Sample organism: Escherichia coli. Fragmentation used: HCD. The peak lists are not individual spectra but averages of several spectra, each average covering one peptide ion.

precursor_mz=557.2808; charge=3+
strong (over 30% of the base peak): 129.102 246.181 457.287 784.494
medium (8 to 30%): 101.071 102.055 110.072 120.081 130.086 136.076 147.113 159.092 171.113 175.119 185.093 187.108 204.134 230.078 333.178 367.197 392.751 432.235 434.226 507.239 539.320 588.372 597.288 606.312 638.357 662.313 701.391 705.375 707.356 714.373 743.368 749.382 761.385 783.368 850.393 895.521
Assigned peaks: a1 102.055, immonium F 120.081, y1-18 129.102, y1-17 130.086, y1 147.113, b4-17(2+) 185.093, y2-17 187.108, y2 204.134, y5 507.239, y6 606.312, y7 707.356, b8 850.393
Candidate: EAKGFTSEITVTSN(deam)GK
Confidence in the match: highly likely
Molecular formula: C71H116N18O28; Calculated monoisotopic mass: 1668.8206 Da; Bonds covered: 6 of 15; Protein match: Phosphocarrier protein HPr (ptsH, P0AA04)